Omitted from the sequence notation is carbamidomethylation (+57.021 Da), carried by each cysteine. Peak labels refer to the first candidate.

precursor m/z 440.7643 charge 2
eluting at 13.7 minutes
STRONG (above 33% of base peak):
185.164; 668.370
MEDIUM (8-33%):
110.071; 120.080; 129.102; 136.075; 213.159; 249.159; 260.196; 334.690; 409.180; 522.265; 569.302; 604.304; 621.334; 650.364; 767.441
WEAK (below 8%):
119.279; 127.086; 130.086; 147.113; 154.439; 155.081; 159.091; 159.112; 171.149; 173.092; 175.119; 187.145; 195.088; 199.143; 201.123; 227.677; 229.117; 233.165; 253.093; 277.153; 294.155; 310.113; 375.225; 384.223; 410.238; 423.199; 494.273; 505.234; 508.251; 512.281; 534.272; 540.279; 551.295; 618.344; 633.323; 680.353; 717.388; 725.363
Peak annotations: H immonium at 110.071 | y1-H2O at 129.102 | y1-NH3 at 130.086 | y1 at 147.113 | internal VV-CO at 171.149 | a2 at 185.164 | internal GH at 195.088 | internal VV at 199.143 | internal DL-CO at 201.123 | b2 at 213.159 | internal DL at 229.117 | internal HD at 253.093 | y2 at 260.196 | internal VGH at 294.155 | internal GHD at 310.113 | y6^2 at 334.690 | y3 at 375.225 | y7^2 at 384.223 | internal VGHD at 409.180 | internal GHDL at 423.199 | y4-H2O at 494.273 | y4 at 512.281 | y5-H2O at 551.295 | y5 at 569.302 | b6 at 621.334 | y6-H2O at 650.364 | y6 at 668.370 | y7 at 767.441
Best hit: LVVGHDLK, confident, 99%
Explained intensity: 75% | Source protein: Interferon-stimulated gene 20 kDa protein (ISG20, Q96AZ6) | Residues: 85-92 | Organism: Homo sapiens | Neutral mass: 879.514 Da | Order not shown by the fragments: none

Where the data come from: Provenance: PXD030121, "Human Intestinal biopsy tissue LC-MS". Origin (species): Homo sapiens. Conditions of this sample: material: colon biopsy tissue; clinical group: severe ulcerative colitis; treatment: none (no infliximab history). Digestion of the proteins employed trypsin. Data were collected with HCD fragmentation on Orbitrap Exploris 480.